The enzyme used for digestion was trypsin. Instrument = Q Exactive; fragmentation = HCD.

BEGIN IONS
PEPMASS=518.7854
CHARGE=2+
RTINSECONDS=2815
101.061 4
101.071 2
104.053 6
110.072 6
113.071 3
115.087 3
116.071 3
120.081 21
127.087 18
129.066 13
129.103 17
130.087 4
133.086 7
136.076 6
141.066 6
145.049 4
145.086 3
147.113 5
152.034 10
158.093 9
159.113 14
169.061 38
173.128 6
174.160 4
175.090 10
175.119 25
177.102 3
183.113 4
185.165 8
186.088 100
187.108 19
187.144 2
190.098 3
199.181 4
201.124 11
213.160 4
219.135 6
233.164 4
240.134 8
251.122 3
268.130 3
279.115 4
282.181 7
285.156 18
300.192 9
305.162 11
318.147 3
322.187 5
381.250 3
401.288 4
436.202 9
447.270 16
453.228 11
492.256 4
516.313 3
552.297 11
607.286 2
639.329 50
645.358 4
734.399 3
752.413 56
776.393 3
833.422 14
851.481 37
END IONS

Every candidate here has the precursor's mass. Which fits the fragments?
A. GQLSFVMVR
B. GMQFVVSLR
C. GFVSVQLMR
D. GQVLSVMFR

Candidate D. Looking at matched b and y ions, we get 3 for A, 1 for B, 1 for C and 9 for D.

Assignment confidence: confident
Assigned peaks: y1 (175.119), y2 (322.187), y3 (453.228), y4 (552.297), y5 (639.329), y6 (752.413), y7 (851.481), b2 (186.088), b3 (285.156), y2-NH3 (305.162), y3-NH3 (436.202), y6-H2O (734.399), b2-NH3 (169.061), b3-NH3 (268.130), a2 (158.093), int. SV-CO (159.113), int. LS-CO (173.128), int. LS-H2O (183.113), int. VL-CO (185.165), int. SV (187.108), int. LS (201.124), int. VL (213.160), int. MF-CO (251.122), int. MF (279.115), int. VLS-H2O (282.181), int. VLS (300.192), int. SVM (318.147), immonium Q (101.071), immonium M (104.053), immonium F (120.081)